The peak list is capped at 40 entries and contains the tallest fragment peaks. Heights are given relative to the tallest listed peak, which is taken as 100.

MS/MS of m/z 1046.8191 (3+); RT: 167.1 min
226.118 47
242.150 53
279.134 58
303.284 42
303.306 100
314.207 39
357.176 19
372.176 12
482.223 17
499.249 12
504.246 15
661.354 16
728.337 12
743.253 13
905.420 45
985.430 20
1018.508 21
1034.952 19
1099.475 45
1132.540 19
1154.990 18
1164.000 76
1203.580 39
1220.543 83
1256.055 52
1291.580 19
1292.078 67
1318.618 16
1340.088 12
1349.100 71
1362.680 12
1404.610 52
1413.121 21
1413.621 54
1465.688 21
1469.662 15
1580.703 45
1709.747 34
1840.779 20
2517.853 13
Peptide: SLLQDAAIEEVEMEDFDANIEDQKEEK
Posterior probability: 99%
Modifications: none
Theoretical neutral mass: 3137.4234 Da
Mass error: +3.8 ppm
Source protein: YLP motif-containing protein 1 (Ylpm1, Q9R0I7)
Location: 1241-1267
Species: Mus musculus
Neutral mass: 3137.435 Da
Assignments:
226.118 47 none
242.150 53 internal-LQ
279.134 58 none
303.284 42 none
303.306 100 none
314.207 39 b3
357.176 19 internal-LQD
372.176 12 internal-IEE
482.223 17 none
499.249 12 none
504.246 15 none
661.354 16 y5
728.337 12 none
743.253 13 none
905.420 45 y7
985.430 20 y16^2
1018.508 21 y8
1034.952 19 y17^2
1099.475 45 y18^2
1132.540 19 y9
1154.990 18 y19-H2O^2
1164.000 76 y19^2
1203.580 39 y10
1220.543 83 y20^2
1256.055 52 y21^2
1291.580 19 y22^2
1292.078 67 none
1318.618 16 y11
1340.088 12 y23-H2O^2
1349.100 71 y23^2
1362.680 12 none
1404.610 52 y24-NH3^2
1413.121 21 y24^2
1413.621 54 y24^2 isotope
1465.688 21 y12
1469.662 15 y25^2
1580.703 45 y13
1709.747 34 y14
1840.779 20 y15
2517.853 13 none

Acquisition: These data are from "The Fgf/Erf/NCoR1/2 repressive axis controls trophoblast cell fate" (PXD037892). The material is from Mus musculus. Conditions of this sample: strain: TSGFP trophoblast stem cell line; material: trophoblast stem cells; genotype: Tbl1x-3xFlag overexpression; treatment: PD0325901; dose: 3 µM; extract: anti-FLAG co-immunoprecipitation of nuclear extract, on-bead digest; method: Q Exactive HF. Digestion protease: trypsin. Spectra were acquired by HCD fragmentation.